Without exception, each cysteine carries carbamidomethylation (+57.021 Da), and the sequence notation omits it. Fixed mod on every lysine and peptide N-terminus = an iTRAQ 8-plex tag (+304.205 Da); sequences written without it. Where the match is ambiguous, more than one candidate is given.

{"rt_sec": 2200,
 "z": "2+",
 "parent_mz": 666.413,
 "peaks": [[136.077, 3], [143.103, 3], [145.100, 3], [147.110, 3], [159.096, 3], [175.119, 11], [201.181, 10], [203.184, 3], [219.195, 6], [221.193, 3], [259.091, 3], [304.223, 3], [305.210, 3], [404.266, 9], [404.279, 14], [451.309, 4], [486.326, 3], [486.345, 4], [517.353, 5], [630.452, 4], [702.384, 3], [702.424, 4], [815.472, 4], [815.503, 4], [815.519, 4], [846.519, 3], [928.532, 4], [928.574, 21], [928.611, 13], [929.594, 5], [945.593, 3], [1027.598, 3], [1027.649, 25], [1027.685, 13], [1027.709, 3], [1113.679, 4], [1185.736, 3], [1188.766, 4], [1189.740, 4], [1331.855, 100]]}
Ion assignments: {"1331.86": "p", "928.57": "y8", "404.28": "b1", "175.12": "y1", "517.35": "b2", "702.42": "y6", "630.45": "b3", "815.50": "y7", "486.35": "y4", "305.21": "whole tag", "846.52": "b5", "945.59": "b6"}
Interpretation: VLISEVLVR [0.99]
Elemental formula: C54[13C]7H110N15[15N]O16
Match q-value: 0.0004
Order not shown by the fragments: S4-E5, L7-V8

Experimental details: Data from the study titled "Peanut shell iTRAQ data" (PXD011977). Material from Arachis hypogaea was analysed. Digest: trypsin. Instrument | TripleTOF 5600.